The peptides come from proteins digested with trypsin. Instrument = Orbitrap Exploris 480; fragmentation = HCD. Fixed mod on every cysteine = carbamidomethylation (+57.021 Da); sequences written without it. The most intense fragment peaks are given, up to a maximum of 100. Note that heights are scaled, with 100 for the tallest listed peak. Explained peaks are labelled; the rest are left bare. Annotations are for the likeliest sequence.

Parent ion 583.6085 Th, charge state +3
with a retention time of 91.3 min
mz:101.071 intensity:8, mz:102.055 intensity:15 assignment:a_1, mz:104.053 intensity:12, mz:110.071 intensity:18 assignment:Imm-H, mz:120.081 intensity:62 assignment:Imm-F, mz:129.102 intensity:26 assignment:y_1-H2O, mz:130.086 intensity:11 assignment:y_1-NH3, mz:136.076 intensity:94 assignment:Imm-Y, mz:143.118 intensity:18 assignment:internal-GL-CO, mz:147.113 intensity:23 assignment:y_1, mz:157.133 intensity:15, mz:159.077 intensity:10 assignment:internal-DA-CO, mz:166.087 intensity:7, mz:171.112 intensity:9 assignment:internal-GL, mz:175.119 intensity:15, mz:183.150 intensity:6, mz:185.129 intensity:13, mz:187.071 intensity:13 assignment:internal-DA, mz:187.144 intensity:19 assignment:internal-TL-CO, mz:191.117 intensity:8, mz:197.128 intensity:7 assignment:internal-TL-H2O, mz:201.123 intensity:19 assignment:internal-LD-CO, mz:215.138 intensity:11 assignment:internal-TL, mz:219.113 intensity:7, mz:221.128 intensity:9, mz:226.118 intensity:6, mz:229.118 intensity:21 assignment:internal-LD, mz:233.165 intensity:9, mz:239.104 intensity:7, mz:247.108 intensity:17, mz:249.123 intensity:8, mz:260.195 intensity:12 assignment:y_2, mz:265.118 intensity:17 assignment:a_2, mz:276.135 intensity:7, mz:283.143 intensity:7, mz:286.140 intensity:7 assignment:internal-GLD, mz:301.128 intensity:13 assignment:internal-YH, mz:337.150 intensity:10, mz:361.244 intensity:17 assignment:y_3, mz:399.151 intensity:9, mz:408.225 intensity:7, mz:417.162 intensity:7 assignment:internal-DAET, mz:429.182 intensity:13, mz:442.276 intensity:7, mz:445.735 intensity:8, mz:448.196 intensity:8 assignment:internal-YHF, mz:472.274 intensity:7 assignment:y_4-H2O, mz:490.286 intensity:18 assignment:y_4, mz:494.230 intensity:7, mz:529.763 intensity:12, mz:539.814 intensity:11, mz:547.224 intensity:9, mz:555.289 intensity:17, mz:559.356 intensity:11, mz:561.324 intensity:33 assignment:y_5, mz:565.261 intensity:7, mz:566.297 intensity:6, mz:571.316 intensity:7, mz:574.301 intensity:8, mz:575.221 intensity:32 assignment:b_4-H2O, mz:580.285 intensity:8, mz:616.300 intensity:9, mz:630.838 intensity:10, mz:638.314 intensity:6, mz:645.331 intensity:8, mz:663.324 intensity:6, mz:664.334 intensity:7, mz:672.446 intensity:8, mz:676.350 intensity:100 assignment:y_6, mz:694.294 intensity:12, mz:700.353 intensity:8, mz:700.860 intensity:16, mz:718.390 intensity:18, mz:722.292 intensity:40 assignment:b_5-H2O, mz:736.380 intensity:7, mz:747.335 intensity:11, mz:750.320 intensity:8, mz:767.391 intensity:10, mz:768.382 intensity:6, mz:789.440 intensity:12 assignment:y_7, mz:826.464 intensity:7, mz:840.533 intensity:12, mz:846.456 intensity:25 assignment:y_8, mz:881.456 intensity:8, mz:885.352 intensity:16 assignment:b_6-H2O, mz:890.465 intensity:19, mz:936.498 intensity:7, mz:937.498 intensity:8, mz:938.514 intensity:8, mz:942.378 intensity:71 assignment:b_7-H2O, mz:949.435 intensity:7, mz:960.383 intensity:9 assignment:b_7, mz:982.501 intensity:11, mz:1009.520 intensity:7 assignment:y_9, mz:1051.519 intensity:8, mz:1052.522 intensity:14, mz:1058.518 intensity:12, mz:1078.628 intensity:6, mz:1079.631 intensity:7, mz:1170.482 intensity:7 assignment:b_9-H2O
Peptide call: EYYHFYGLDAETLK - near certain
Mods: none
Elemental formula: C83H113N17O25
Monoisotopic mass: 1747.8094 Da
Explained intensity: 58%
Bonds covered: 9 of 13